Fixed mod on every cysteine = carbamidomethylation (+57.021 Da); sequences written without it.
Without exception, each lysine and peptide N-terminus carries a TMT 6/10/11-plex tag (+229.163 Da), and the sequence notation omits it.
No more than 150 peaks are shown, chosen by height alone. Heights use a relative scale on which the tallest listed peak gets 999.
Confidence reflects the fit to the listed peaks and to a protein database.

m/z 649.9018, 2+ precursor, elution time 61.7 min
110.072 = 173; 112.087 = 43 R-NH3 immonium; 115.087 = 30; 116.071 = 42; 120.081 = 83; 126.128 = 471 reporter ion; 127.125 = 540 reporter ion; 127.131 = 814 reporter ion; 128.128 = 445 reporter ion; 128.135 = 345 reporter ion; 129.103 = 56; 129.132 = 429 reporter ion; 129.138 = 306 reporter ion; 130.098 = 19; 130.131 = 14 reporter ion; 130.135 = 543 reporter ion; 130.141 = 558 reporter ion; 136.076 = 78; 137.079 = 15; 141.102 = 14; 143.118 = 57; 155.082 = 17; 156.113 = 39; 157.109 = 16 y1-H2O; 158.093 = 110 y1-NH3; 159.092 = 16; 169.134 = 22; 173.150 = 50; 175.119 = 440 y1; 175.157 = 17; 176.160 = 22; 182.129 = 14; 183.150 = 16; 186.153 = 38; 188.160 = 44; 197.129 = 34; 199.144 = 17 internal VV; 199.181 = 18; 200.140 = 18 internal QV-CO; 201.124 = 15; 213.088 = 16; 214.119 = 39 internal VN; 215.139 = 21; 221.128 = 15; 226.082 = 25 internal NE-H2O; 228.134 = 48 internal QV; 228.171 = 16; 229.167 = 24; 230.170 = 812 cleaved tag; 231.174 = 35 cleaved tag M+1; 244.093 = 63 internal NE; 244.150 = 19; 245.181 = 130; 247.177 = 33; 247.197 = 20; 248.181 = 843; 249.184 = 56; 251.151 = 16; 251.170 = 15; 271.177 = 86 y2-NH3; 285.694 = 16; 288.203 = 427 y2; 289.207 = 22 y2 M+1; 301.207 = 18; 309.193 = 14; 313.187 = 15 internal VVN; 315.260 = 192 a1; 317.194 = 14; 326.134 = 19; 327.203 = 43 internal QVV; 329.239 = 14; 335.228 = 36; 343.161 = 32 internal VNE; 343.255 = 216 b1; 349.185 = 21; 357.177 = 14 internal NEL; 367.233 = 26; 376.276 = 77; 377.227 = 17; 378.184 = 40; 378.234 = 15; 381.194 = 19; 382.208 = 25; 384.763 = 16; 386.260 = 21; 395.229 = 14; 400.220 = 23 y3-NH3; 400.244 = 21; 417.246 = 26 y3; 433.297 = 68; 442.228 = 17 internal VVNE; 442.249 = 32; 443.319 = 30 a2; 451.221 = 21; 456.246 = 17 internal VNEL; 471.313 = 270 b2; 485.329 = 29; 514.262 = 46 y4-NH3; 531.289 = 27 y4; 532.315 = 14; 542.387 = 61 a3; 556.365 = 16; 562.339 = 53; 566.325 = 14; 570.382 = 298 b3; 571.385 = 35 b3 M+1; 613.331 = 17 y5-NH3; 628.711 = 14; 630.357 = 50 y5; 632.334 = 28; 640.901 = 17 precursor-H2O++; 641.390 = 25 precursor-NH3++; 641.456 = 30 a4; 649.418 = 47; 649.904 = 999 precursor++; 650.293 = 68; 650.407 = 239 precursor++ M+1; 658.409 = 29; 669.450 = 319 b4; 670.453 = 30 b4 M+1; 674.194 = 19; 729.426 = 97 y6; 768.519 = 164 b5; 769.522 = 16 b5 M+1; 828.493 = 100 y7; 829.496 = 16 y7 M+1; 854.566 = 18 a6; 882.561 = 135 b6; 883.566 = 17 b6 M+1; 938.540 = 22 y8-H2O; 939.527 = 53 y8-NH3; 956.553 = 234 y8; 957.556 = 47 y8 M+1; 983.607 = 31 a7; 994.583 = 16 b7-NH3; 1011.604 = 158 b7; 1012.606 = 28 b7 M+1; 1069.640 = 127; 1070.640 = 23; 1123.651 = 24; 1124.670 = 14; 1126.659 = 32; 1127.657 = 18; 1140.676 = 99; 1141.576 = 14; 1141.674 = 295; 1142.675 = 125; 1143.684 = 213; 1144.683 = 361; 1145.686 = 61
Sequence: IQVVVNELR - 99%
Modified residues: only the fixed ones; Chemical formula: C55[13C]4H104N15[15N]O16; Precursor error: -2.3 ppm; Share of listed intensity explained: 71%; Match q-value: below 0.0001; Order taken from the database: none

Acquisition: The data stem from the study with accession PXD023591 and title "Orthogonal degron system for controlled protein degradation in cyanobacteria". In terms of species, the sample is from Synechococcus elongatus PCC 7942 = FACHB-805. Recorded for this sample: strain: PCC 7942; method: TMT labelling, nanoLC-MS/MS Q Exactive HF-X, HCD DDA; mixed conditions: uninduced, 2 h induced, 4 h induced degron system (3 replicates each). Digestion of the proteins employed trypsin.